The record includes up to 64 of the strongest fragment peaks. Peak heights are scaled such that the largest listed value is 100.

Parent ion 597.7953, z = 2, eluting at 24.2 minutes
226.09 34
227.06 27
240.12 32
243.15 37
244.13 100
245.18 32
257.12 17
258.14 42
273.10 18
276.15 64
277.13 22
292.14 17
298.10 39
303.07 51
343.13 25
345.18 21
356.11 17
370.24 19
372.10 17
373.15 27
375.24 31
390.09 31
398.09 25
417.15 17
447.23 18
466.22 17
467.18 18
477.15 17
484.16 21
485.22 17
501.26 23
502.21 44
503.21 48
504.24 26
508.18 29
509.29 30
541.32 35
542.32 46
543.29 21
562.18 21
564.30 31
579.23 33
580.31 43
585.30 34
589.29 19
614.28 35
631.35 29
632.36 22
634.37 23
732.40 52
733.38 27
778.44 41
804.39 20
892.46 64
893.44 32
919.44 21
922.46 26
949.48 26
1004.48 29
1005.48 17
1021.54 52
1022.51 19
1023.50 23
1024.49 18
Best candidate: [Acetyl]-MENFQKVEK (99%)
Modified residues: acetylation on the N-terminus | Elemental formula: C52H83N13O17S | Monoisotopic mass: 1193.5751 Da | Share of listed intensity explained: 28% | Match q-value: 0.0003 | Protein: Cyclin-dependent kinase 2 (CDK2, P24941) | Organism: Homo sapiens
Annotation: 276.15 y2; 892.46 y7; 1021.54 y8; 303.07 b2; 503.21 y4; 778.44 y6; 893.44 y7 13C; 375.24 y3; 564.30 b4; 631.35 y5; 1004.48 y8-NH3; 919.44 b7; 1022.51 y8 13C; 417.15 b3; 1005.48 y8-NH3 13C

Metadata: The sample analysed here came from Homo sapiens. Sample details: strain: HEK293A; material: cells; genotype: co-transfected NTD-RRP1B and CTD-PP1g split TurboID; treatment: biotin labeling; time: 4 h biotin labeling; extract: streptavidin affinity purification, on-bead digestion. Protein digestion was performed with trypsin. The spectra come from LTQ Orbitrap, and fragmentation was by HCD. Fragment m/z values are accurate only to about 0.5.